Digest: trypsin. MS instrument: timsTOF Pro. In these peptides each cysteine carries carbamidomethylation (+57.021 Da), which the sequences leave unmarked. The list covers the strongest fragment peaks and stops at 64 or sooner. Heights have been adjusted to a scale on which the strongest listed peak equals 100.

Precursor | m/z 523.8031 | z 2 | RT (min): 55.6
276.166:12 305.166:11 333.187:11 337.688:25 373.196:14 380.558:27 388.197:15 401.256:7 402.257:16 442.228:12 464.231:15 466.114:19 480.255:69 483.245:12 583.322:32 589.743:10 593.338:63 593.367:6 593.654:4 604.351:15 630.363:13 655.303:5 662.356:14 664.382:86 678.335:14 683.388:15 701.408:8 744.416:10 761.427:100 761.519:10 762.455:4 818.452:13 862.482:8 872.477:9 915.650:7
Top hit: LATPALFGTR (confidence 0.99)
Modified residues: none | Chemical formula: C48H79N13O13 | Monoisotopic mass: 1045.5920 Da | Error: -0.4 ppm | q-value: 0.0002
Identified fragments:
276.166 → y2
333.187 → y3
480.255 → y4
593.338 → y5
664.382 → y6
761.427 → y7
862.482 → y8
872.477 → b9